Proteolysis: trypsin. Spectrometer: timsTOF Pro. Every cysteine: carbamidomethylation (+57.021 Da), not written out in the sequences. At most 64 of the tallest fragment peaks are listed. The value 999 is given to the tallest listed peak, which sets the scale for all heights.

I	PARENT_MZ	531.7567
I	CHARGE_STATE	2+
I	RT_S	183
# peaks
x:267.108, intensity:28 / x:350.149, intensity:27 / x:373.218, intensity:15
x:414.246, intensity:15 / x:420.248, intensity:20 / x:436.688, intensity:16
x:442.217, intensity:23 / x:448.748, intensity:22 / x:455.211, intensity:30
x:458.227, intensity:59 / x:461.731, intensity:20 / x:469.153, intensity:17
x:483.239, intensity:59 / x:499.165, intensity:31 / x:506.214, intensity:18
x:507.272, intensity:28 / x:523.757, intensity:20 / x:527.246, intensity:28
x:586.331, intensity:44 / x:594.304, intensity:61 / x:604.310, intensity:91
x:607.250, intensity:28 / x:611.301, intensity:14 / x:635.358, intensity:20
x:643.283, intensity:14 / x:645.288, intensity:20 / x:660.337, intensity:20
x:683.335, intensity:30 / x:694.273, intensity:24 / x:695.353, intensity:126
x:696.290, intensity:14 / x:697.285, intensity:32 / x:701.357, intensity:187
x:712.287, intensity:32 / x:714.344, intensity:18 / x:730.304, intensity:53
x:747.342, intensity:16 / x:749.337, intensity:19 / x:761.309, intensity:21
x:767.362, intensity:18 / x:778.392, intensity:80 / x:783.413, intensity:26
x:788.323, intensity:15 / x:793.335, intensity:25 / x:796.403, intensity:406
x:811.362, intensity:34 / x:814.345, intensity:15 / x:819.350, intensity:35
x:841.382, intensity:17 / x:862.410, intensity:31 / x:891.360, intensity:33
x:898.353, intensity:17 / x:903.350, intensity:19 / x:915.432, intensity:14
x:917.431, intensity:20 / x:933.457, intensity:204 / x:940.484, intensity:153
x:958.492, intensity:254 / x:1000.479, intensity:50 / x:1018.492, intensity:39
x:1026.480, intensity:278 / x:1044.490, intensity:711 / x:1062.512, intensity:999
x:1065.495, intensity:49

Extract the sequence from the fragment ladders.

The neutral mass calculated from the precursor m/z 531.7567 and charge 2+ is 1061.499 Da.

Beginning at water plus a proton (19.018), read the y ions from the C-terminus:
y? 420.248: +401.230 = a gap of unknown composition
y? 507.272: +87.024 = S
y? 594.304: +87.032 = S
y? 695.353: +101.049 = T
y? 796.403: +101.050 = T
y? 933.457: +137.054 = H
What remains between the final y ion and the whole peptide (MH+)? 129.05 = E

The b series goes from the N-terminus, and its starting value is a proton (1.007):
b2 267.108: +266.101 = perhaps E + H (order unknown)
b? 730.304: +463.196 = a gap of unknown composition
What remains between the final b ion and the whole peptide (MH+, less water)? 314.19 = perhaps K + W (order unknown)

Across the two ladders, b 730.304 to the complement of y 420.248: 87.04 = S

The steps fix EHTTSSS(314.19 Da), where a mass stands for residues that they leave open.

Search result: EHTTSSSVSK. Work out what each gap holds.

314.19 Da is VSK, whose residues add up to 314.195.
The peptide's calculated mass is 1061.499 Da.

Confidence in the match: 0.99
Fragment ions:
- b2, 267.108
- b3-H2O, 350.149
- y4, 420.248
- y9-H2O++, 458.227
- y5, 507.272
- y6, 594.304
- y7, 695.353
- b7-H2O, 712.287
- b7, 730.304
- y8-H2O, 778.392
- y8, 796.403
- b8-H2O, 811.362
- y9, 933.457